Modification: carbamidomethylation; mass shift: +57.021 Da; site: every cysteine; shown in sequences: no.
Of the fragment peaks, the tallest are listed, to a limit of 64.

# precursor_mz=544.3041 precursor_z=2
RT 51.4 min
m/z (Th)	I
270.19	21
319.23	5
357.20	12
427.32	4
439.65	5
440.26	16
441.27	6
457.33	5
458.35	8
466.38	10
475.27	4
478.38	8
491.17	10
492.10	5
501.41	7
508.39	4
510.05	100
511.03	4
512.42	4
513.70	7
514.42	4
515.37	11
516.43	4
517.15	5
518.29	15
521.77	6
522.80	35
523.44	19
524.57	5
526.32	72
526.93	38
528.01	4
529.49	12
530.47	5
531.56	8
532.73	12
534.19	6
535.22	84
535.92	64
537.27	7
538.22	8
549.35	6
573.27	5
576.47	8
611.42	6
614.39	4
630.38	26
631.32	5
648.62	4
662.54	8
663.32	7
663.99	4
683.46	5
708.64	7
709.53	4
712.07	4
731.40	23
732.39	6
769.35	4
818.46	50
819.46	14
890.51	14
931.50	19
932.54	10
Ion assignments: 319.23 (y_3 +TAK); 515.37 (y_5 +PV); 630.38 (y_6 +D); 731.40 (y_7 +T); 818.46 (y_8 +S); 931.50 (y_9 +L); 466.38 (y_9 2+); 270.19 (b_2 +(carb)-LL); 357.20 (b_3 +S); 458.35 (b_4 +T); 573.27 (b_5 +D); 769.35 (b_7 +PV); 440.26 (b_4-H2O); 535.22 (p-H2O 2+); 516.43 (y_5 M+1); 631.32 (y_6 M+1); 732.39 (y_7 M+1); 819.46 (y_8 M+1); 932.54 (y_9 M+1)
Likeliest peptide: (carb)-LLSTDPVTAK [85%]
Mass error: +1.4 ppm
Explained intensity: 37%
Protein's organism: Mus musculus
Order not shown by the fragments: P6-V7, T8-K10

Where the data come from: The sample analysed here came from Mus musculus. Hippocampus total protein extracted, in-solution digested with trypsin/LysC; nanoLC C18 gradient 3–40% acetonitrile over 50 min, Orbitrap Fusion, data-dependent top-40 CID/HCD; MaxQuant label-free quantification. The enzyme used for digestion was trypsin. Peptides were fragmented with CID and the spectra were recorded on Orbitrap Fusion ETD. MS2 resolution: low (0.5 m/z tolerance).